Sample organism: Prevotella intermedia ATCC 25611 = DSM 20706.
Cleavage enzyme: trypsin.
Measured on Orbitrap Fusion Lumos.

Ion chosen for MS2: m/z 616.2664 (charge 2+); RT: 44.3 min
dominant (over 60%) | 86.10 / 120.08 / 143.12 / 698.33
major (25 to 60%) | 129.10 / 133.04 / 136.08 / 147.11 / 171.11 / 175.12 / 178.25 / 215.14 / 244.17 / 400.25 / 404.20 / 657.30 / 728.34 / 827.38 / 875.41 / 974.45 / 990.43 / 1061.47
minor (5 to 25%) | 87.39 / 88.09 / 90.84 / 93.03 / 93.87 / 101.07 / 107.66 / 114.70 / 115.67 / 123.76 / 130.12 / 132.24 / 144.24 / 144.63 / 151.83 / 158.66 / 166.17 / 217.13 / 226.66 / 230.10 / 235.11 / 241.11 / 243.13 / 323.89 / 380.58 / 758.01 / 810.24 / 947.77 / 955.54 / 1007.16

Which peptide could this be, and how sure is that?
C[+57.0215]PFEFFC[+57.0215]PK (prob. 0.99)

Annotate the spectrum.
120.08  F immonium
129.10  y1-H2O
133.04  a1
147.11  y1
230.10  a2
244.17  y2
404.20  y3
698.33  y5
827.38  y6
974.45  y7

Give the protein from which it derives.
Endonuclease III (nth, A0A2M8TLX4), residues 200 to 208.

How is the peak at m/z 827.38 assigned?
m/z 827.38 is labelled y6, which refers to the last 6 residues (EFFCPK), charge 1+.